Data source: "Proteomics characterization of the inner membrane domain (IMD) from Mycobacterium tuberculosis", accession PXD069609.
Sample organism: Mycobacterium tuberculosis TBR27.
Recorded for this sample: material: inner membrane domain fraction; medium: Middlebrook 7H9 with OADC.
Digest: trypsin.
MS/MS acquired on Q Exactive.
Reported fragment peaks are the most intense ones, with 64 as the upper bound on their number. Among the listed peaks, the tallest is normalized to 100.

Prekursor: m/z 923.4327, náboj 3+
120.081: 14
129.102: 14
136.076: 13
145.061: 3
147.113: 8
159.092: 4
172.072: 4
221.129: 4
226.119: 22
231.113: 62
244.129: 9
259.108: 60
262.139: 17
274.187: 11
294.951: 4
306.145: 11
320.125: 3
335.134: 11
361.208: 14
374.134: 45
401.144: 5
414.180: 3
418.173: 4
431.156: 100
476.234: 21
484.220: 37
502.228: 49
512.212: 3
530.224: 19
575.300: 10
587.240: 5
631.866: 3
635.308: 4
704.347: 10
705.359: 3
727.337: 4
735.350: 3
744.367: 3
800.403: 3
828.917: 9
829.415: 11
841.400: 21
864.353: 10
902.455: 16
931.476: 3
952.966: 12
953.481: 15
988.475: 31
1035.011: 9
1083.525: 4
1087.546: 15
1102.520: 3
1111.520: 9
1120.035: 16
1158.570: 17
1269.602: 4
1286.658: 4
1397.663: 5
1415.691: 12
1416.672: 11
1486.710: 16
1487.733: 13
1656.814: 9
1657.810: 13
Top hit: (pyro)-QFDGVGNYTFGLAEQAVFHEVDVDK (99%)
Calculated mass: 2767.2766 Da
Mass error: -0.1 ppm
Backbone bonds with an ion: 21 of 24
Source protein: Large ribosomal subunit protein uL5 (rplE, P9WH83)
Location: 128-152
Measured neutral mass: 2767.276 Da
Assigned peaks:
120.081: 14 = immonium F
129.102: 14 = y1-H2O
136.076: 13 = immonium Y
145.061: 3 = none
147.113: 8 = y1
159.092: 4 = none
172.072: 4 = int GN
221.129: 4 = none
226.119: 22 = none
231.113: 62 = a2
244.129: 9 = y2-H2O
259.108: 60 = b2
262.139: 17 = y2
274.187: 11 = none
294.951: 4 = none
306.145: 11 = int TFG
320.125: 3 = int FDG
335.134: 11 = int GNY
361.208: 14 = y3
374.134: 45 = b3
401.144: 5 = none
414.180: 3 = int FHE
418.173: 4 = none
431.156: 100 = b4
476.234: 21 = y4
484.220: 37 = none
502.228: 49 = a5
512.212: 3 = b5-H2O
530.224: 19 = b5
575.300: 10 = y5
587.240: 5 = b6
631.866: 3 = none
635.308: 4 = y11-NH3++
704.347: 10 = y6
705.359: 3 = y6 isotope
727.337: 4 = none
735.350: 3 = y13-NH3++
744.367: 3 = none
800.403: 3 = y14++
828.917: 9 = y15++
829.415: 11 = y15++ isotope
841.400: 21 = y7
864.353: 10 = b8
902.455: 16 = y16++
931.476: 3 = none
952.966: 12 = y17++
953.481: 15 = y17++ isotope
988.475: 31 = y8
1035.011: 9 = none
1083.525: 4 = none
1087.546: 15 = y9
1102.520: 3 = none
1111.520: 9 = y20-NH3++
1120.035: 16 = y20++
1158.570: 17 = y10
1269.602: 4 = y11-NH3
1286.658: 4 = none
1397.663: 5 = y12-H2O
1415.691: 12 = y12
1416.672: 11 = y12 isotope
1486.710: 16 = y13
1487.733: 13 = y13 isotope
1656.814: 9 = y15
1657.810: 13 = y15 isotope